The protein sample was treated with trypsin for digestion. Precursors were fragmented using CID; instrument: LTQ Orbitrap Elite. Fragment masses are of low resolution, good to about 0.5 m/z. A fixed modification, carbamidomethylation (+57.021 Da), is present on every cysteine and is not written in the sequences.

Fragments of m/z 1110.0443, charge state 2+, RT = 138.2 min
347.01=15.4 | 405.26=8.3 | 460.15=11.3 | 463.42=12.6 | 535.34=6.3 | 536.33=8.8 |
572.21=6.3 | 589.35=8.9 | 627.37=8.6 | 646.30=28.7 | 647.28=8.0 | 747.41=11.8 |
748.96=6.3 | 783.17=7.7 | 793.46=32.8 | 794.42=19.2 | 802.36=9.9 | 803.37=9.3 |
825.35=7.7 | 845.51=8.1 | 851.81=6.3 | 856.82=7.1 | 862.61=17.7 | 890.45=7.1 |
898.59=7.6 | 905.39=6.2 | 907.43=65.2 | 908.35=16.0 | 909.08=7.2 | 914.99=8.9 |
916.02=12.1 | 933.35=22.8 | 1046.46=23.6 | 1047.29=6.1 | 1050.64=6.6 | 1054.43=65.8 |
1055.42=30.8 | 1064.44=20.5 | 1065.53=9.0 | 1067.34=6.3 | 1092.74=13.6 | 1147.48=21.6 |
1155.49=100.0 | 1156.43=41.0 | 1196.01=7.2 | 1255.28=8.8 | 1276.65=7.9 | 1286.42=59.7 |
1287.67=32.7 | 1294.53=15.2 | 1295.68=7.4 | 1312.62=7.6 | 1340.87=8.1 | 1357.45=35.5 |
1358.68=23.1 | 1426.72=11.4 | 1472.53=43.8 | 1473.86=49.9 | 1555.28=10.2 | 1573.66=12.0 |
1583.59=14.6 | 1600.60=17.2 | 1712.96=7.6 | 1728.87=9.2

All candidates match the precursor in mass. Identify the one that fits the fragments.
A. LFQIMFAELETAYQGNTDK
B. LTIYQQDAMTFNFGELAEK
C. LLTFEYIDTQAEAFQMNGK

LTIYQQDAMTFNFGELAEK, option B.

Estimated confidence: 99%
Assigned peaks: 347.01 y3; 460.15 y4; 589.35 y5; 646.30 y6; 793.46 y7; 907.43 y8; 1054.43 y9; 1155.49 y10; 1286.42 y11; 1357.45 y12; 1472.53 y13; 1600.60 y14; 1728.87 y15; 747.41 b6; 933.35 b8; 1064.44 b9; 1312.62 b11; 1426.72 b12; 1573.66 b13; 572.21 y5-NH3; 890.45 y8-NH3; 1583.59 y14-NH3; 845.51 b7-NH3; 1046.46 b9-H2O; 1147.48 b10-H2O; 1294.53 b11-H2O; 905.39 a8; 647.28 y6 isotope; 794.42 y7 isotope; 908.35 y8 isotope; 1055.42 y9 isotope; 1065.53 b9 isotope; 1156.43 y10 isotope; 1295.68 b11-H2O isotope